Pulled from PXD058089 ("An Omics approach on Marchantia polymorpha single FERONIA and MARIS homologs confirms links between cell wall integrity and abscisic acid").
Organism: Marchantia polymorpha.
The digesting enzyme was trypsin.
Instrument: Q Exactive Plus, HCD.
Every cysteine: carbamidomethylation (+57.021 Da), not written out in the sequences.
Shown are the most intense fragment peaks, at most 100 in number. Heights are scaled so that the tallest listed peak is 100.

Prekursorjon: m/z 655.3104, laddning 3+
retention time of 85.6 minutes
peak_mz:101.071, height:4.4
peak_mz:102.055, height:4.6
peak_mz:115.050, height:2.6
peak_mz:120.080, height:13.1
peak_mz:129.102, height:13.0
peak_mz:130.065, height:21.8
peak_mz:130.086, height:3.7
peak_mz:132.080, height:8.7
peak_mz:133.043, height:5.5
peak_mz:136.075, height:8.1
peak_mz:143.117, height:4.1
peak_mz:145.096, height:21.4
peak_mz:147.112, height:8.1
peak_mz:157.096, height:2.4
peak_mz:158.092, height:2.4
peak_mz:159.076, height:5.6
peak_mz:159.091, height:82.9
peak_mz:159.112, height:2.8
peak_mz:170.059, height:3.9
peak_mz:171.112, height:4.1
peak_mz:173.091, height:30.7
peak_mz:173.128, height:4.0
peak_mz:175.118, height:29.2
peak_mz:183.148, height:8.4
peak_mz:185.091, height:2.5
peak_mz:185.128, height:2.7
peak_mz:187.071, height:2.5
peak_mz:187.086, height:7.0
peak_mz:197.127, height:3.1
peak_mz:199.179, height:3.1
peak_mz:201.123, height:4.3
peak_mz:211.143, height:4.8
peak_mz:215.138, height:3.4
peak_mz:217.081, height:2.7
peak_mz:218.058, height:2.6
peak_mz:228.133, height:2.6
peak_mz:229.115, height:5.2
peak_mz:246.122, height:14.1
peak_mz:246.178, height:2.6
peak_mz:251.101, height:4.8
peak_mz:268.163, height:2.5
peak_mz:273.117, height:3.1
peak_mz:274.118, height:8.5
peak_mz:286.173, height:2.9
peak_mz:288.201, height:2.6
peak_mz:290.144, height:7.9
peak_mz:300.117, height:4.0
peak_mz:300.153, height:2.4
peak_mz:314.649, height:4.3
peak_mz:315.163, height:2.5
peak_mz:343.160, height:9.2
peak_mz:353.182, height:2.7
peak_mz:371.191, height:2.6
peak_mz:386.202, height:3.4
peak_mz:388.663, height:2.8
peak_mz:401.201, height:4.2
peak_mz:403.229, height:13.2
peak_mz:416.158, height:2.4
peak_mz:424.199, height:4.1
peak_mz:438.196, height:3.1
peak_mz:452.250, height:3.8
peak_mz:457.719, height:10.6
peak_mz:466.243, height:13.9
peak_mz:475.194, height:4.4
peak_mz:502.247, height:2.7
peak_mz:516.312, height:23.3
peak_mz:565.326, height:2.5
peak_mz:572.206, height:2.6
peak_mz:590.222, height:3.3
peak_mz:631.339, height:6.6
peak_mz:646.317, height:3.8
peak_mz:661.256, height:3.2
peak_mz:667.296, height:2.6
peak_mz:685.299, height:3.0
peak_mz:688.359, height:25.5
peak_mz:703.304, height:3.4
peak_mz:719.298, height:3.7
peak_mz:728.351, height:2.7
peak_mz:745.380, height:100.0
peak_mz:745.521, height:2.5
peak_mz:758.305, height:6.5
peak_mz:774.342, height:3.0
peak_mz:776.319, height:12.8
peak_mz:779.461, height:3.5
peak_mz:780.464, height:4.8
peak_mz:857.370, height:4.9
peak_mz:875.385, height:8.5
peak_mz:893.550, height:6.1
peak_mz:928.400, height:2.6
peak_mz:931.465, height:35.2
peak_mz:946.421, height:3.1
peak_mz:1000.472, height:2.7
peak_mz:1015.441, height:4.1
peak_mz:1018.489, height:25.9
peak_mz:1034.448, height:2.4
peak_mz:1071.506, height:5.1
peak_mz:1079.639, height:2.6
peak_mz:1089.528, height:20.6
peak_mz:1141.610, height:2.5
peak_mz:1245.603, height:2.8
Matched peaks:
175.118,y1 +R
290.144,y2 +D
403.229,y3 +L
516.312,y4 +L
631.339,y5 +D
688.359,y6 +G
745.380,y7 +G
931.465,y8 +W
1018.489,y9 +S
1089.528,y10 +A
1245.603,y12 +GV
173.091,b2 +TA
286.173,b3 +L
401.201,b4 +D
502.247,b5 +T
719.298,b7 +GC
776.319,b8 +G
875.385,b9 +V
946.421,b10 +A
158.092,y1-17
273.117,y2-17
386.202,y3-17
728.351,y7-17
457.719,y8-17^2
1000.472,y9-18
1071.506,y10-18
268.163,b3-18
758.305,b8-18
857.370,b9-18
1015.441,b11-18
145.096,a2
115.050,int GG
129.102,int GV-28
143.117,int VA-28
157.096,int GV
159.076,int TG
171.112,int VA
185.128,int AL
201.123,int LD-28
217.081,int DT
218.058,int GC
228.133,int GVA
229.115,int LD
246.122,int SW-28
274.118,int SW
300.153,int ALD
315.163,int GVAS
343.160,int GGDL
133.043,immonium C(cam)
159.091,immonium W
Top hit: TALDTGCGVASWGGDLLDR
Conf.: 99%
Chemical formula: C82H130N24O30S
Taxon: Marchantia polymorpha